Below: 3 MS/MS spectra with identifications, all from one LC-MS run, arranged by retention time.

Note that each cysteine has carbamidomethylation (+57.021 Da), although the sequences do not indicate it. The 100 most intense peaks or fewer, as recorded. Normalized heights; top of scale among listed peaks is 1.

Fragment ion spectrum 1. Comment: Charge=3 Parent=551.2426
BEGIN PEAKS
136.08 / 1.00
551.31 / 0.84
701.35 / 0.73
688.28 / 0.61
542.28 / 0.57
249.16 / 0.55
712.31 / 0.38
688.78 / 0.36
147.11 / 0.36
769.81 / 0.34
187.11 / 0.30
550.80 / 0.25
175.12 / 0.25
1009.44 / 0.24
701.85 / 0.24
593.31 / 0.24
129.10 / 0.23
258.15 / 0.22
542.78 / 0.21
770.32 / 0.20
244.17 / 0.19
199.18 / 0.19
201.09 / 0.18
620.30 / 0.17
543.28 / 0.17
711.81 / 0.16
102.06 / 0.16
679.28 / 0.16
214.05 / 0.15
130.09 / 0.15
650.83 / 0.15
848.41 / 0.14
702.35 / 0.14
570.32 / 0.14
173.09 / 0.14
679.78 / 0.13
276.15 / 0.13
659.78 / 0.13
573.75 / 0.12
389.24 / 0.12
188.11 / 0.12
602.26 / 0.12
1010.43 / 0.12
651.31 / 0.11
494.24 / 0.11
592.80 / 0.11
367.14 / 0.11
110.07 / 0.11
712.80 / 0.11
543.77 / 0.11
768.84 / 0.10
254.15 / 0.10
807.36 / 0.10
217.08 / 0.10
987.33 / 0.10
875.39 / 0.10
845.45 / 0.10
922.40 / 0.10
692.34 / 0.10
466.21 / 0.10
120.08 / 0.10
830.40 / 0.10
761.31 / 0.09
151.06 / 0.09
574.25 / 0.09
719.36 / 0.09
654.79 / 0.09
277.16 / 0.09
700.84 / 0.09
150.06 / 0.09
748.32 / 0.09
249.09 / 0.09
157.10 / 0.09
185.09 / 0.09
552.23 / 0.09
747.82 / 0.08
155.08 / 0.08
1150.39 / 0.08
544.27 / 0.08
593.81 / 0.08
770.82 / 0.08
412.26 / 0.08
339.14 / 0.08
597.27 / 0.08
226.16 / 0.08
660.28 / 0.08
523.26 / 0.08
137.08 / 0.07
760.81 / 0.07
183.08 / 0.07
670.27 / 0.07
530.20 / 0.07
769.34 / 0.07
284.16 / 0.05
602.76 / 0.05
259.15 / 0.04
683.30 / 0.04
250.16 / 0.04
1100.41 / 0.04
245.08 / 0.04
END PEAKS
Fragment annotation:
imm(E)	102.06
imm(H)	110.07
y1-H2O+	129.10
y1-NH3+	130.09
imm(Y)	136.08
imm(Y) isotope	137.08
y1+	147.11
a2+	249.16
a2+ isotope	250.16
y2-H2O+	258.15
y2-H2O+ isotope	259.15
y2+	276.15
int GN(+0.98)GH	367.14
y3+	389.24
y10++	573.75
y10++ isotope	574.25
y11++	602.26
y11++ isotope	602.76
y12++	659.78
y12++ isotope	660.28
y13-H2O++	679.28
b13-H2O++	679.78
y13++	688.28
y13++ isotope	688.78
b7-H2O+	712.31
y14-H2O++	760.81
y14-NH3++	761.31
y14++	769.81
y14++ isotope	770.32
y14++ 2nd isotope	770.82
y7+	807.36
y8+	922.40
y9+	1009.44
y9+ isotope	1010.43
Peptide call: LYGN(+0.98)GHSDSSEDIEK
Certainty: 99%
Theoretical neutral mass: 1650.7009 Da | Backbone bonds with an ion: 11 of 14 | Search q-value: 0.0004 | Precursor neutral mass: 1650.706 Da

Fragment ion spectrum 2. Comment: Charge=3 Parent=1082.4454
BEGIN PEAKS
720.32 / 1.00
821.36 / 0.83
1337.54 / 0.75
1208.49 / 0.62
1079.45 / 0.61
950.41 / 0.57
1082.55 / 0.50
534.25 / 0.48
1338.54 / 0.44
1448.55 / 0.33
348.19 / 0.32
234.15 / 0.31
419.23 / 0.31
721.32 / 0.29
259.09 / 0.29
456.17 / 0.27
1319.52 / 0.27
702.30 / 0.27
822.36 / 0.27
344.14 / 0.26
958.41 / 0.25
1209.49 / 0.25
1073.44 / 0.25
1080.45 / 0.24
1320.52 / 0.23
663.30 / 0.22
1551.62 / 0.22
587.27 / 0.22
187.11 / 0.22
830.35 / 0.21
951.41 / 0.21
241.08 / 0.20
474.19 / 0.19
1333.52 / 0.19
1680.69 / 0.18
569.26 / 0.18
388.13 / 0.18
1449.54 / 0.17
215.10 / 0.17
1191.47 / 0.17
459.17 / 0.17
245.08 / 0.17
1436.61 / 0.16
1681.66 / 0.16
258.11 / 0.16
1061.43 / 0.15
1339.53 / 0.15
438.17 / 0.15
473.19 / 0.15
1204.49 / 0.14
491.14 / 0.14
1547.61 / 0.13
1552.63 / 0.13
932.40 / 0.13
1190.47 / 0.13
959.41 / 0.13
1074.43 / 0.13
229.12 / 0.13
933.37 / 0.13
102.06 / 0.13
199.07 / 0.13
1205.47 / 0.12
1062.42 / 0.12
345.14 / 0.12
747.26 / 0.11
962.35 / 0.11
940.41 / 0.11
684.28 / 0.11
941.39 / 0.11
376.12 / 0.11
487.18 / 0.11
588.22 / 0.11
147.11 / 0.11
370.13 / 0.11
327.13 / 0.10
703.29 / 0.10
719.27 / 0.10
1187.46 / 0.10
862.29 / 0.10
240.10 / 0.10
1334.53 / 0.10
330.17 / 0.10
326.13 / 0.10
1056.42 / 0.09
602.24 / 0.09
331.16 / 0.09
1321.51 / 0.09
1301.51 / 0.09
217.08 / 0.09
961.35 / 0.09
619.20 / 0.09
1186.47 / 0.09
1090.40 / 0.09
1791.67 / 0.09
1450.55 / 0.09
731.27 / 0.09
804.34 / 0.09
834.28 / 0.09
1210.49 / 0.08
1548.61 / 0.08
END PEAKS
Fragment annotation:
a1+	102.06
y1+	147.11
int DV-CO	187.11
int SE-H2O	199.07
int DV	215.10
int SE	217.08
int LD	229.12
y2+	234.15
b2-H2O+	240.10
b2-NH3+	241.08
int ED	245.08
b2+	258.11
int EE	259.09
int EDV-H2O	326.13
b3-H2O+	327.13
int SEL	330.17
y3-NH3+	331.16
int EDV	344.14
int EDV isotope	345.14
y3+	348.19
int EEE-H2O	370.13
int EEE	388.13
y4+	419.23
b4-H2O+	456.17
int DVED	459.17
int EDVE	473.19
b4+	474.19
int DQQD	487.18
y5+	534.25
b5-H2O+	569.26
b5+	587.27
y6+	663.30
b6-H2O+	684.28
b6+	702.30
b6+ isotope	703.29
y7+	720.32
y7+ isotope	721.32
y8-NH3+	804.34
y8+	821.36
y8+ isotope	822.36
b7+	830.35
y9-H2O+	932.40
y9-NH3+	933.37
b8-H2O+	940.41
b8-NH3+	941.39
y9+	950.41
y9+ isotope	951.41
b8+	958.41
b8+ isotope	959.41
b9-NH3+	1056.42
y10-H2O+	1061.43
y10-NH3+	1062.42
b9+	1073.44
y10+	1079.45
y10+ isotope	1080.45
y11-H2O+	1190.47
y11-NH3+	1191.47
y11+	1208.49
y11+ isotope	1209.49
y11+ 2nd isotope	1210.49
y12-H2O+	1319.52
y12-H2O+ isotope	1320.52
y12+	1337.54
y12+ isotope	1338.54
y13+	1436.61
y14+	1551.62
y14+ isotope	1552.63
y15+	1680.69
Peptide call: EQSELDQQDM(+15.99)EDVEDVEEEETGEDANSK picked at isotope +2
Certainty: 90%
Theoretical neutral mass: 3242.2688 Da | Backbone bonds with an ion: 22 of 27 | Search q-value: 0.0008 | Precursor neutral mass: 3244.314 Da (M+2 peak)

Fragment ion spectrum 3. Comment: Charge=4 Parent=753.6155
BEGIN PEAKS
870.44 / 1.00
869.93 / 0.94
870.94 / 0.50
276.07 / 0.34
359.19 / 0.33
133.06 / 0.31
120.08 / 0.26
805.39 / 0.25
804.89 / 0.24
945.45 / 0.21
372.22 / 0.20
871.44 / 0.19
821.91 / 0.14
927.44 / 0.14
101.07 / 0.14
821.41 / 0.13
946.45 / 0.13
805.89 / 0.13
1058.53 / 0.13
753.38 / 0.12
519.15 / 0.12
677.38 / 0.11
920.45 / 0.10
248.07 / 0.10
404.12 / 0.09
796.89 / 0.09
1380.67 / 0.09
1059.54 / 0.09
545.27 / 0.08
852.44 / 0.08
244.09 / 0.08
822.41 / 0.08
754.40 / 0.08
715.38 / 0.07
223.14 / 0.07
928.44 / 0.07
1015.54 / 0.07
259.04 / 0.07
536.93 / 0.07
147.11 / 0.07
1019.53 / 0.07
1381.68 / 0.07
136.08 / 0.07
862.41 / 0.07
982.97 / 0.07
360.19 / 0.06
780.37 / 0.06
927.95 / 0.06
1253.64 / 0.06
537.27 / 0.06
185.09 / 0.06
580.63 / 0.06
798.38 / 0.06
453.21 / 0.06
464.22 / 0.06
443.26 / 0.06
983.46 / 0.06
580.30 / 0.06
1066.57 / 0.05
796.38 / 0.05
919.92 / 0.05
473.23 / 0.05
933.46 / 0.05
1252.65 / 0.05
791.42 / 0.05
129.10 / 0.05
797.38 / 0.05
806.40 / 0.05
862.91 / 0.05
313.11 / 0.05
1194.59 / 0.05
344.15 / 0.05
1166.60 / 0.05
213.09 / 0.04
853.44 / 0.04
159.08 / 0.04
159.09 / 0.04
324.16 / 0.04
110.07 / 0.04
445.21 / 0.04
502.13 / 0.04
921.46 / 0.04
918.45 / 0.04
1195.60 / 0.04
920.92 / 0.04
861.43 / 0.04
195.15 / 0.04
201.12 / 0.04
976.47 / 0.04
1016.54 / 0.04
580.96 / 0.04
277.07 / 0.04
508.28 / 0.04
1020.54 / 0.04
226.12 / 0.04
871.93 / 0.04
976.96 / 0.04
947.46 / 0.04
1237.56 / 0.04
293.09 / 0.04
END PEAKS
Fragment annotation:
imm(Q)	101.07
imm(H)	110.07
imm(F)	120.08
y1-H2O+	129.10
y1+	147.11
a2+	201.12
int IDD	344.15
y3+	372.22
y4+	443.26
b4+	453.21
b8-H2O++	464.22
b8++	473.23
y15+++	536.93
y15+++ isotope	537.27
y6+	677.38
b7-H2O+	780.37
y7+	791.42
y15-NH3++	796.38
y15-NH3++ isotope	796.89
y15-NH3++ 2nd isotope	797.38
b7+	798.38
y15++	804.89
y15++ isotope	805.39
y15++ 2nd isotope	805.89
y15++ 3rd isotope	806.40
y16++	862.41
y16++ isotope	862.91
y17++	919.92
b8-H2O+	927.44
b8-H2O+ isotope	928.44
b8+	945.45
b8+ isotope	946.45
b8+ 2nd isotope	947.46
y18++	976.47
y18++ isotope	976.96
y9+	1019.53
b9+	1058.53
b9+ isotope	1059.54
y10+	1166.60
y11+	1253.64
Peptide call: EVHSPFTFIIDDPSGNSFVENPHAPQK picked at isotope +2
Certainty: 99%
Theoretical neutral mass: 3008.4305 Da | Backbone bonds with an ion: 15 of 26 | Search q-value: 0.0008 | Precursor neutral mass: 3010.433 Da (M+2 peak)

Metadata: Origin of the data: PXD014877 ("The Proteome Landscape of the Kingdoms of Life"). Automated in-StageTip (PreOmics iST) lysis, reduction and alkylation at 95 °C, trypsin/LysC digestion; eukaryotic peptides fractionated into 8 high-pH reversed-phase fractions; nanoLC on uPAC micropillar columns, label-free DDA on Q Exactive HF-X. Recorded for this sample: organism: Gallus gallus; fraction: high-pH fraction 7. Proteins were cut into peptides with trypsin. Dissociation method: HCD.